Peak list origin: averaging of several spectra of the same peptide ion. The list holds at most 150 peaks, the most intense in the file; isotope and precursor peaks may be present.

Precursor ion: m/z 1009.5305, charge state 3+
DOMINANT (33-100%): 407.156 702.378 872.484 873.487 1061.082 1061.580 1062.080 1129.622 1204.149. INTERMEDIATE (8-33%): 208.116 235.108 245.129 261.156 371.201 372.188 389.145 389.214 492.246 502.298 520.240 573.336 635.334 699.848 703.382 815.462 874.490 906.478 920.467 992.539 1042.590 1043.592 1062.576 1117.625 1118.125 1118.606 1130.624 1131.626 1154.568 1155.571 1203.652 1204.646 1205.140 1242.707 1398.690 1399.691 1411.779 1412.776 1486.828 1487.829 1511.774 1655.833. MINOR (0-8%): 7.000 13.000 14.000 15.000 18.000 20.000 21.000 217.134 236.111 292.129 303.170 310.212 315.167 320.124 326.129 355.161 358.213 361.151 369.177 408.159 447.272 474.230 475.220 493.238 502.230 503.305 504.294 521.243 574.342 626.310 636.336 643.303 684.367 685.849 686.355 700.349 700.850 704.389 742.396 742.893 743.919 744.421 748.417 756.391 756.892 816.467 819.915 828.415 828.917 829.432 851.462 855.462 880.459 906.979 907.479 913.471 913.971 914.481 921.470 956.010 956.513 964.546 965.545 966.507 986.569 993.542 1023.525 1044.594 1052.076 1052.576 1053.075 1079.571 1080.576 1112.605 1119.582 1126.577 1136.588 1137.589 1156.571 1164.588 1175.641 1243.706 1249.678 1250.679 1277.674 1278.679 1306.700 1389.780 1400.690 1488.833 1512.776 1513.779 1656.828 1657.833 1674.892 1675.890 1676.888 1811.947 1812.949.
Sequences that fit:
  VDRSFGDIP(ox)LVHGMPFISGIGIEALQNK (prob. 95%)
PTMs: oxidation on P9 | Calculated mass: 3025.5695 Da | Bond coverage: 16 of 27 | Order not shown by the fragments: V1-R3, S4-L10, G13-M14, G19-I20, N27-K28
Assigned peaks:
m/z 261.156: y2
m/z 389.214: y3
m/z 502.298: y4
m/z 573.336: y5
m/z 702.378: y6
m/z 815.462: y7
m/z 872.484: y8
m/z 1042.590: y10
m/z 1129.622: y11
m/z 1242.707: y12
m/z 1389.780: y13
m/z 1486.828: y14
m/z 743.919: y14++
m/z 1674.892: y16
m/z 1811.947: y17
m/z 906.478: y17++
m/z 956.010: y18++
m/z 371.201: b3
m/z 372.188: y3-NH3
m/z 684.367: y6-H2O
m/z 855.462: y8-NH3
m/z 1112.605: y11-NH3
m/z 829.432: y16-NH3++
m/z 493.238: b9-H2O++
m/z 1513.779: prec++
m/z 217.134: internal PF-CO
m/z 235.108: internal SF
m/z 245.129: internal PF
m/z 292.129: internal SFG
m/z 315.167: internal SGIG
m/z 320.124: internal FGD
m/z 326.129: internal HGM
m/z 358.213: internal PFI
m/z 407.156: internal SFGD
m/z 236.111: internal SF iso1
m/z 408.159: internal SFGD iso1
m/z 503.305: y4 iso1
m/z 574.342: y5 iso1
m/z 703.382: y6 iso1
m/z 704.389: y6 iso2
m/z 744.421: y14++ iso1
m/z 816.467: y7 iso1
m/z 873.487: y8 iso1
m/z 874.490: y8 iso2
m/z 906.979: y17++ iso1
m/z 907.479: y17++ iso2
m/z 956.513: y18++ iso1
m/z 1043.592: y10 iso1
m/z 1044.594: y10 iso2
m/z 1130.624: y11 iso1
m/z 1131.626: y11 iso2
m/z 1243.706: y12 iso1
m/z 1487.829: y14 iso1
m/z 1488.833: y14 iso2
m/z 1675.890: y16 iso1
m/z 1676.888: y16 iso2
m/z 1812.949: y17 iso1

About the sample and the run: Source species: Escherichia coli. The technique used to fragment the peptides was HCD.